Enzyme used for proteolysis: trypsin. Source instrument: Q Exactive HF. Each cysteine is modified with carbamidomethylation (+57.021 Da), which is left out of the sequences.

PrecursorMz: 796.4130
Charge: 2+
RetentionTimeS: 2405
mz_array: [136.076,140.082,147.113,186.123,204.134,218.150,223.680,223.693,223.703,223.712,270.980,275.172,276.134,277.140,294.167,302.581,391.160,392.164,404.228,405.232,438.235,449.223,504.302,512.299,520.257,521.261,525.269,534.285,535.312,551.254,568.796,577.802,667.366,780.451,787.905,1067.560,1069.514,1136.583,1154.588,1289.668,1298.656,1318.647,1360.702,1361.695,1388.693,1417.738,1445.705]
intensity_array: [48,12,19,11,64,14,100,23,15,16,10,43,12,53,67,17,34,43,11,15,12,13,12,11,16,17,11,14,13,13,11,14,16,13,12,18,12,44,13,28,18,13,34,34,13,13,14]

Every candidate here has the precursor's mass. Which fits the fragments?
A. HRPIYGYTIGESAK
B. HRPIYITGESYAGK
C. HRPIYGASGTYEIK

Option: B; peptide: HRPIYITGESYAGK. Count of matched b and y ions: 7 for A, 16 for B and 6 for C.

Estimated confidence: secure
Fragment ions:
* 136.076 = immonium Y
* 147.113 = y1
* 186.123 = y2-H2O
* 204.134 = y2
* 275.172 = y3
* 277.140 = b2-NH3
* 294.167 = b2
* 438.235 = y4
* 504.302 = b4
* 525.269 = y5
* 534.285 = b9++
* 568.796 = b10-H2O++
* 577.802 = b10++
* 667.366 = b5
* 780.451 = b6
* 787.905 = prec-NH3++
* 1067.560 = b9
* 1136.583 = b10-H2O
* 1154.588 = b10
* 1298.656 = y12
* 1360.702 = a12
* 1361.695 = a12 M+1
* 1388.693 = b12
* 1445.705 = b13